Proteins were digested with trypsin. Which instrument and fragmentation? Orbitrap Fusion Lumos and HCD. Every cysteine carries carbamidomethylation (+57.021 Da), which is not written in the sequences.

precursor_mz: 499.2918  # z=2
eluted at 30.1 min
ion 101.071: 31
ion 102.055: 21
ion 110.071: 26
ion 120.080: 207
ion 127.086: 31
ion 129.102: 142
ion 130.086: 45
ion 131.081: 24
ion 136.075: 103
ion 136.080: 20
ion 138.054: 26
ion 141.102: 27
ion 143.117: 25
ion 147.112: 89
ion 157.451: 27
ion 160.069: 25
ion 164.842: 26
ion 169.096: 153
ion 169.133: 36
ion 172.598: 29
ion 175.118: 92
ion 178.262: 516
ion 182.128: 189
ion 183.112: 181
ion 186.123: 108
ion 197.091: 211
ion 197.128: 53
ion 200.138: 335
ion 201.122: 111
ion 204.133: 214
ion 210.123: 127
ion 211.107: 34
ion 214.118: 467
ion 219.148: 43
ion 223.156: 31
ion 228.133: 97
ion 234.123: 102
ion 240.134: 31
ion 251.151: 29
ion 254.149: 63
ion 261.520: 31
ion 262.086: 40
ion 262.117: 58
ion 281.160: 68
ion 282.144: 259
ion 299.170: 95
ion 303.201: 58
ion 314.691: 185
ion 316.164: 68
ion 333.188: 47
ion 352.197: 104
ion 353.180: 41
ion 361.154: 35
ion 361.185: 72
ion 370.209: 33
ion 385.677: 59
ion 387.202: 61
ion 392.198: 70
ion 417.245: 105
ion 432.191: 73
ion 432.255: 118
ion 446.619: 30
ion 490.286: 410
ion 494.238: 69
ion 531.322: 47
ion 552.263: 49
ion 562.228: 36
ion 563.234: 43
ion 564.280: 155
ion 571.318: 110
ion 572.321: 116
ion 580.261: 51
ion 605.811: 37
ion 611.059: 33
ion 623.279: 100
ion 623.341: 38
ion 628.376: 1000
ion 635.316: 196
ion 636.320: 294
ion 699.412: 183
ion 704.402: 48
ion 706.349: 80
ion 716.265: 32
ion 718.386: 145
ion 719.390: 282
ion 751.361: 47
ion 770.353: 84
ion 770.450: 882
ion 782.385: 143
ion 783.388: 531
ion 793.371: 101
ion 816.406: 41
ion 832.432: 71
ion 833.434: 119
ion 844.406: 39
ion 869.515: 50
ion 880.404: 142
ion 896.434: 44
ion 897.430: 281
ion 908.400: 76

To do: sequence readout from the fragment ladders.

Taking the precursor at m/z 499.2918 with its charge of 2+, we get a neutral mass of 996.569 Da.

With water plus a proton (19.018) as the starting point, the y ladder from the C-terminus reads:
y1 175.118: +156.100 = R
y3 333.188: +158.070 = a gap that may be A + S, or G + T (this step gives no order)
y4 432.255: +99.067 = V
y5 531.322: +99.067 = V
y6 628.376: +97.054 = P
y7 699.412: +71.036 = A
y8 770.450: +71.038 = A
y9 869.515: +99.065 = V
Going from the last y ion to the whole peptide (MH+): 128.06 = Q

Here is the b series, read from the N-terminus and starting from a proton (1.007):
b2 228.133: +227.126 = a gap that may be A + R, or L/I + N, or Q + V (this step gives no order)
b3 299.170: +71.037 = A
b4 370.209: +71.039 = A

Putting the steps together: QVAAPVV<158.070>R. This is not a full sequence.

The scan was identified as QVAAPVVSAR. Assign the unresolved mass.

- SA: calculated 158.069, observed 158.070
Its calculated mass is 996.572 Da, and the precursor gives 996.569.

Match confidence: near certain
Marked peaks: y6 628.38, y8 770.45, prec-H2O++ 490.29, a2 200.14, b3-NH3 282.14, y6++ 314.69, y7 699.41, b2-H2O 210.12, y4 432.26, b4-H2O 352.20, b2 228.13, b3 299.17, y1 175.12, b3-H2O 281.16, y3-NH3 316.16, y9 869.52, y5 531.32, y3 333.19, b4-NH3 353.18, b2-NH3 211.11, b4 370.21, a1 101.07, internal AAP 240.13
Another precursor seems to contribute: VNFAM[Oxidation]NVGK [z=2] - y1 147.11, y2 204.13, b2 214.12, y3 303.20, b3 361.19, y4 417.25, y5 564.28, y6 635.32, y7 782.39